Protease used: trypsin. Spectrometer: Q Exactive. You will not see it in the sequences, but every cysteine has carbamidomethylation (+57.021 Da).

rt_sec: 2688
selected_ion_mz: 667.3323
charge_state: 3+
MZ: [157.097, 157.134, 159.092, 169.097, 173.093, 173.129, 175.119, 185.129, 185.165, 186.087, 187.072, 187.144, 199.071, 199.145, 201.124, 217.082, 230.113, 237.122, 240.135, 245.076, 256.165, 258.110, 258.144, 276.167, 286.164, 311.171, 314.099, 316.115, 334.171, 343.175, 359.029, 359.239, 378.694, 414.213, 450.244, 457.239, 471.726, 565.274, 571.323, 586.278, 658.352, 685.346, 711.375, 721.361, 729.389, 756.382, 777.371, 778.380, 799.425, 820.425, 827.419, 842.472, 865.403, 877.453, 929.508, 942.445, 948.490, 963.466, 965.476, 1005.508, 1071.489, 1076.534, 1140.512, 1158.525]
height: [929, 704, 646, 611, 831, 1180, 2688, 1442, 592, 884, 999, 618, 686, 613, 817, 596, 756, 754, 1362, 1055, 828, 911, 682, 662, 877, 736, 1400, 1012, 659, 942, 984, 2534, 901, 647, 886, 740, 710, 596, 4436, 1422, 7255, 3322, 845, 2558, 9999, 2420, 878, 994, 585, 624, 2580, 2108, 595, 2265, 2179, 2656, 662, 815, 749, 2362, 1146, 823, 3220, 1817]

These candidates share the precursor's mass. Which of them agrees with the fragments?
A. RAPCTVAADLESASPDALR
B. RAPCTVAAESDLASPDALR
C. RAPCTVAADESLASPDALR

C

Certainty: confident
Fragment assignments: int(LA-CO) = 157.134, int(AP) = 169.097, int(TV-CO) = 173.129, y(1) = 175.119, int(LA) = 185.129, int(AD) = 187.072, int(ES-H2O) = 199.071, int(TV) = 201.124, int(ES) = 217.082, int(DE) = 245.076, int(AAD) = 258.110, y(5) 2+ = 286.164, int(ADE) = 316.115, b(6)-H2O 2+ = 334.171, b(6) 2+ = 343.175, y(3) = 359.239, b(7) 2+ = 378.694, b(8) 2+ = 414.213, y(4)-NH3 = 457.239, b(9) 2+ = 471.726, y(5) = 571.323, b(5) = 586.278, y(6) = 658.352, b(6) = 685.346, y(7)-H2O = 711.375, y(7) = 729.389, b(7) = 756.382, a(8) = 799.425, b(8) = 827.419, y(8) = 842.472, y(9) = 929.508, b(9) = 942.445, b(10) = 1071.489, b(11)-H2O = 1140.512, b(11) = 1158.525